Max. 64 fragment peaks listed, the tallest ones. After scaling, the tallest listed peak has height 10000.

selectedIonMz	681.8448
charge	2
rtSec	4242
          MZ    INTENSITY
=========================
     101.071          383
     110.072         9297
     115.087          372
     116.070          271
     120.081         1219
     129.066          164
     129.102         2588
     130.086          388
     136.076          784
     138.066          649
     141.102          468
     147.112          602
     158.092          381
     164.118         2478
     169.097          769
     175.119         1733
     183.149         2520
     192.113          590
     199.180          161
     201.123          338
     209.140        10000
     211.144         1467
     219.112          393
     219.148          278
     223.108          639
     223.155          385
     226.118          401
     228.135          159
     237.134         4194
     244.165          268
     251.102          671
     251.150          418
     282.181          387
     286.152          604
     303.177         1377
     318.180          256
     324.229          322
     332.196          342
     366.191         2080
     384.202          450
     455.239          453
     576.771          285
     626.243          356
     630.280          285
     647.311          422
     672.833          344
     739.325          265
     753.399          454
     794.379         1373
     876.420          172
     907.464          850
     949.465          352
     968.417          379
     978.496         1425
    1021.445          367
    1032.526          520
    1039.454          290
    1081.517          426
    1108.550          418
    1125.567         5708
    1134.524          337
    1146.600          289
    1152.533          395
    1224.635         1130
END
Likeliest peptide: HVFAIFNTEQR selected as M+1, 0.90
Elemental formula: C62H92N18O17
Matched intensity: 66%
Protein's organism: Homo sapiens
Measured neutral mass: 1361.675 Da (M+1 peak)
Residues the ladder does not order: N7-E9
Peak labels: 101.071 = imm. Q, 110.072 = imm. H, 120.081 = imm. F, 158.092 = y1-NH3, 175.119 = y1, 209.140 = a2, 219.112 = int FA, 237.134 = b2, 286.152 = y2-NH3, 303.177 = y2, 318.180 = int VFA, 332.196 = int FAI, 366.191 = b3-H2O, 384.202 = b3, 455.239 = b4, 630.280 = y5-NH3, 647.311 = y5, 672.833 = parent-NH3++, 794.379 = y6, 907.464 = y7, 978.496 = y8, 1108.550 = y9-NH3, 1125.567 = y9, 1224.635 = y10

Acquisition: Species sampled: Homo sapiens. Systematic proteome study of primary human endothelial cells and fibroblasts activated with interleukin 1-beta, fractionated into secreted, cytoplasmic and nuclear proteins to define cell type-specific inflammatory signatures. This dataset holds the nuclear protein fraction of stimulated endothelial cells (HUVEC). Digest: trypsin. Fragmentation = HCD.